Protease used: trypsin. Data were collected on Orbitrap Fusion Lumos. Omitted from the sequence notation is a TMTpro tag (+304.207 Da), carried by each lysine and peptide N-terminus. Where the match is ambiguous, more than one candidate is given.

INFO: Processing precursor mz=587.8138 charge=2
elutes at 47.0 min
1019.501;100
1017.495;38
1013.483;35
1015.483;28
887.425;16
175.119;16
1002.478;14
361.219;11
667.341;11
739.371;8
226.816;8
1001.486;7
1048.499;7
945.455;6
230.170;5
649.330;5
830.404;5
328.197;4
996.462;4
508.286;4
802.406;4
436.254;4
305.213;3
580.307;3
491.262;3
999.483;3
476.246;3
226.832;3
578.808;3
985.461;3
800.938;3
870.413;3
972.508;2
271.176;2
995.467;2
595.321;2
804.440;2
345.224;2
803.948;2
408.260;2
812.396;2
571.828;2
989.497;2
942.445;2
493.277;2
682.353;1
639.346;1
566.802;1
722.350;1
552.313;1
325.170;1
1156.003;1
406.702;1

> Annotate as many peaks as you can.
175.119	y1 +R
345.224	y3 +GI
508.286	y4 +Y
595.321	y5 +S
682.353	y6 +S
739.371	y7 +G
436.254	b1 +M
493.277	b2 +G
580.307	b3 +S
667.341	b4 +S
830.404	b5 +Y
887.425	b6 +G
271.176	y2-NH3
328.197	y3-NH3
491.262	y4-NH3
722.350	y7-NH3
649.330	b4-H2O
812.396	b5-H2O
408.260	a1
552.313	a3
639.346	a4
802.406	a5
578.808	precursor-H2O^2
305.213	whole tag

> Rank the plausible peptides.
MGSSYGIR
Confidence: secure

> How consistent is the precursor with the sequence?
We calculate m/z 587.8141, so the error is -0.5 ppm.

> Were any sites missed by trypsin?
None.

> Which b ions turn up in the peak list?
b1, b2, b3, b4, b5 and b6.

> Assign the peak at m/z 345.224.
At m/z 345.224: y3, corresponding to the last 3 residues (GIR), charge 1+.